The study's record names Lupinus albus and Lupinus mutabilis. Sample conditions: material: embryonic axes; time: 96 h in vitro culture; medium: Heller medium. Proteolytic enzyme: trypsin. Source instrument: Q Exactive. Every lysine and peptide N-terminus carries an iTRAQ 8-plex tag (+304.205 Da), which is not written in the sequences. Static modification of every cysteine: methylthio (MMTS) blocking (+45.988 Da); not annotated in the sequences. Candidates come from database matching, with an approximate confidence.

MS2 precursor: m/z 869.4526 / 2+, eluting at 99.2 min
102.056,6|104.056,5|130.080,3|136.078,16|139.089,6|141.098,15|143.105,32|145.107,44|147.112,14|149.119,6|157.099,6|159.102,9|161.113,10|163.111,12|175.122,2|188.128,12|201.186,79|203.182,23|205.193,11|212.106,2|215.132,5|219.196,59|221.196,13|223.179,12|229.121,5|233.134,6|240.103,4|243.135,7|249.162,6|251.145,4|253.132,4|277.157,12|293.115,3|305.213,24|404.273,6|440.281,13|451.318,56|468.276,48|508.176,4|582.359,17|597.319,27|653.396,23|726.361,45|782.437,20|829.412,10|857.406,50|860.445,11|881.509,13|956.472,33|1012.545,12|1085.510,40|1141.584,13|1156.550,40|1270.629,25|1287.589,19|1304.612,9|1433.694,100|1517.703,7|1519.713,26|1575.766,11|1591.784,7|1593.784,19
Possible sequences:
#1 YEEMVEAMK (99%)
Modified residues: only the fixed ones; Theoretical neutral mass: 1736.8939 Da; Mass error: -1.8 ppm; Backbone bonds with an ion: 8 of 8; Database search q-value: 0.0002; Precursor neutral mass: 1736.891 Da
Peak labels: 451.32 -> y1, 582.36 -> y2, 653.40 -> y3, 782.44 -> y4, 881.51 -> y5, 1012.55 -> y6, 1141.58 -> y7, 1270.63 -> y8, 468.28 -> b1, 597.32 -> b2, 726.36 -> b3, 857.41 -> b4, 956.47 -> b5, 1085.51 -> b6, 1156.55 -> b7, 1287.59 -> b8, 440.28 -> a1, 829.41 -> a4, 860.45 -> parent-H2O++, 102.06 -> immonium E, 136.08 -> immonium Y, 305.21 -> cleaved tag